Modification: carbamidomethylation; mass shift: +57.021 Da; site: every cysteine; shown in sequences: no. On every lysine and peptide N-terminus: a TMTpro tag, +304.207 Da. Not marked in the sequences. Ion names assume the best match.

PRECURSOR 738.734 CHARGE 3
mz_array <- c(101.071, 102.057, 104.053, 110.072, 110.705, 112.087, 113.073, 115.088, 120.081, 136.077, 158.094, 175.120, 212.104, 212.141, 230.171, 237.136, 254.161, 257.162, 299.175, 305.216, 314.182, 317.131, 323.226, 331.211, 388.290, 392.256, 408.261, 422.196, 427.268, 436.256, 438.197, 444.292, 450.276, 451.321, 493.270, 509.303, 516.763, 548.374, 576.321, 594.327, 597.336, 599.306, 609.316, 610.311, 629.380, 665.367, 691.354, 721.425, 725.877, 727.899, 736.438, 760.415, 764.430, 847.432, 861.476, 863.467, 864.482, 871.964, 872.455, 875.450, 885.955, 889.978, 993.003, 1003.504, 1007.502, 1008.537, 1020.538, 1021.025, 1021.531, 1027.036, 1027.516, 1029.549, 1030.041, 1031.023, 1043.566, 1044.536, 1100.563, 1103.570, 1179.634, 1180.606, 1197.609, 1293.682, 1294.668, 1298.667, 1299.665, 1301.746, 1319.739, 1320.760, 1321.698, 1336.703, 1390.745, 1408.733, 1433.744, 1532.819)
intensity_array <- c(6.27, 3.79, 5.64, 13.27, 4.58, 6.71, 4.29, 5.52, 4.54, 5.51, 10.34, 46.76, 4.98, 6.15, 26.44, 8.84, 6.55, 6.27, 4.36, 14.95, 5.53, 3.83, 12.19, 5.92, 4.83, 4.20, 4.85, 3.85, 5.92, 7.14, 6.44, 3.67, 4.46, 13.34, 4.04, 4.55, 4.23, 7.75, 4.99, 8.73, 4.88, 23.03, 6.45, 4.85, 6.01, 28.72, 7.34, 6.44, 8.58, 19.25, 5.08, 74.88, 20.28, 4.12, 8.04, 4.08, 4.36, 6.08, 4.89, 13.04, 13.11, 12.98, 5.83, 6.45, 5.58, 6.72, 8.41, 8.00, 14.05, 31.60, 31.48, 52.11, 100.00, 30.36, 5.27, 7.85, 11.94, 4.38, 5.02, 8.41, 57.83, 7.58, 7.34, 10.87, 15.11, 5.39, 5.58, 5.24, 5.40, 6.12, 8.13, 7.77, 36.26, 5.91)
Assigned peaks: Q immonium at 101.07; M immonium at 104.05; R-NH3 immonium at 112.09; y1-NH3 at 158.09; y1 at 175.12; int. PR at 254.16; y2-NH3 at 257.16; int. GQL at 299.18; cleaved tag at 305.22; y3-NH3 at 314.18; int. MGQ at 317.13; y3 at 331.21; a1 at 408.26; y4-NH3 at 427.27; b1 at 436.26; int. PPQD at 438.20; y4 at 444.29; b2 at 493.27; b7++ at 509.30; b3-H2O at 576.32; b3 at 594.33; b9-H2O++ at 597.34; y11++ at 599.31; y6 at 629.38; b4 at 665.37; int. PRPPQD at 691.35; y13++ at 725.88; b11++ at 727.90; a5 at 736.44; y7 at 760.42; b5 at 764.43; b6 at 861.48; y8 at 875.45; b14++ at 885.96; y17++ at 889.98; y9 at 1003.50; b17++ at 1020.54; y10 at 1100.56; y11 at 1197.61; y12-NH3 at 1336.70; y13-NH3 at 1433.74; y14-NH3 at 1532.82
Proposed peptides:
1. MGTAVPRPPQDMGQLGVR [99%]
Modified residues: only the fixed ones
Explained intensity: 49%
Backbone bonds with an ion: 15 of 17
Protein: Splicing factor 3B subunit 2 (Sf3b2, Q3UJB0)
Position in protein: 182-199
Precursor neutral mass: 2213.180 Da

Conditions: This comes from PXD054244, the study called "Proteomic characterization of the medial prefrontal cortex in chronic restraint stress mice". Taxon: Mus musculus. Recorded for this sample: material: medial prefrontal cortex. Enzymatic digestion was performed using trypsin. Spectrometer: Orbitrap Fusion Lumos.